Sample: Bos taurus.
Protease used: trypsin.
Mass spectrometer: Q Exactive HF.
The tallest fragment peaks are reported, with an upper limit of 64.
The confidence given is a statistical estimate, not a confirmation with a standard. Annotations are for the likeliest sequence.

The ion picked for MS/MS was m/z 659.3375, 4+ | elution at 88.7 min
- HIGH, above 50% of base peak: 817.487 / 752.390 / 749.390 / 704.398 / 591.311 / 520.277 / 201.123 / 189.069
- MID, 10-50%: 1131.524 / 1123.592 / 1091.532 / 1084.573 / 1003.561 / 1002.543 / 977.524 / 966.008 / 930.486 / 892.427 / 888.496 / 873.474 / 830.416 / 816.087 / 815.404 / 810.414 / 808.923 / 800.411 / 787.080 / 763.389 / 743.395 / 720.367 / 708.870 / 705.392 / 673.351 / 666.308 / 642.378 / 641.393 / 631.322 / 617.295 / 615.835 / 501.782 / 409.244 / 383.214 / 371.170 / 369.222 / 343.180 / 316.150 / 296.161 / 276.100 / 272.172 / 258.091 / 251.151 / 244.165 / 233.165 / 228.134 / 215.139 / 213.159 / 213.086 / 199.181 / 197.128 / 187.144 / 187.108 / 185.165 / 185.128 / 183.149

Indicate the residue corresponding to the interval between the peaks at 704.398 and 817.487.
The residue matching the gap of 113.089 is leucine or isoleucine (L/I), residue mass 113.084.

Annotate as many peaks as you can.
383.21 -> y3, 520.28 -> y4, 591.31 -> y5, 296.16 -> y5^2+, 704.40 -> y6, 817.49 -> y7, 409.24 -> y7^2+, 1002.54 -> y9, 501.78 -> y9^2+, 615.84 -> y11^2+, 673.35 -> y12^2+, 708.87 -> y13^2+, 752.39 -> y14^2+, 808.92 -> y15^2+, 930.49 -> y17^2+, 966.01 -> y18^2+, 720.37 -> y20^3+, 1123.59 -> y21^2+, 749.39 -> y21^3+, 787.08 -> y22^3+, 816.09 -> y23^3+, 189.07 -> b2, 276.10 -> b3, 743.40 -> y14-18^2+, 800.41 -> y15-17^2+, 258.09 -> b3-18, 371.17 -> b4-18, 185.13 -> internal LA, 201.12 -> internal SI, 228.13 -> internal LN, 316.15 -> internal ISD

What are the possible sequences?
{"GMSISDLADKLSADDLNALIAHAHR": "firm"}

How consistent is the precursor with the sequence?
The expected m/z is 659.3381, making the error -0.9 ppm.